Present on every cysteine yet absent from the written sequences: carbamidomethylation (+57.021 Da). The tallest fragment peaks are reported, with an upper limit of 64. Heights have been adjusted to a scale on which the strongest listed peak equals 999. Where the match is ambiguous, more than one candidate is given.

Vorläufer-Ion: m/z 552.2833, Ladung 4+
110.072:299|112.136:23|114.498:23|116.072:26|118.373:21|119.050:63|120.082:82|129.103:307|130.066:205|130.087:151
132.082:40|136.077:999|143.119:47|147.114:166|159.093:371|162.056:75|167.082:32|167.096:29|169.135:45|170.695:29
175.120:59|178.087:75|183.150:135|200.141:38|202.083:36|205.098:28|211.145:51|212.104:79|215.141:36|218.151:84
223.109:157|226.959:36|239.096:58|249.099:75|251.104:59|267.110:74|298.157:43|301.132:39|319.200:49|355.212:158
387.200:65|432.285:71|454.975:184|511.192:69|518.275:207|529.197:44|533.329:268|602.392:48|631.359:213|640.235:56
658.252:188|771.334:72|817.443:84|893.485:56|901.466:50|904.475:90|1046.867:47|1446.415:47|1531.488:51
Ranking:
1. YSTTWKPLNPNSWLYHAK (probable)
Mods: none
Molecular formula: C105H148N26O27
Calculated mass: 2205.1007 Da
Mass error: +1.5 ppm
Matched intensity: 59%
Bond coverage: 8 of 17
Protein: DDB1- and CUL4-associated factor 16 (DCAF16, Q9NXF7)
Protein positions: 62-79
Identified fragments: 136.077 = imm. Y; 159.093 = imm. W; 129.103 = y1-H2O+; 110.072 = imm. H; 631.359 = y5+; 518.275 = y4+; 147.114 = y1+; 355.212 = y3+; 223.109 = a2+; 130.087 = y1-NH3+; 183.150 = internal-PL-CO; 904.475 = y7+; 817.443 = y6+; 218.151 = y2+; 212.104 = internal-NP; 251.104 = b2+; 211.145 = internal-PL; 301.132 = internal-YH; 200.141 = y2-H2O+; 202.083 = internal-NS

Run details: Biological source: Homo sapiens. Enzymatic digestion was performed using trypsin. Fragmentation: HCD.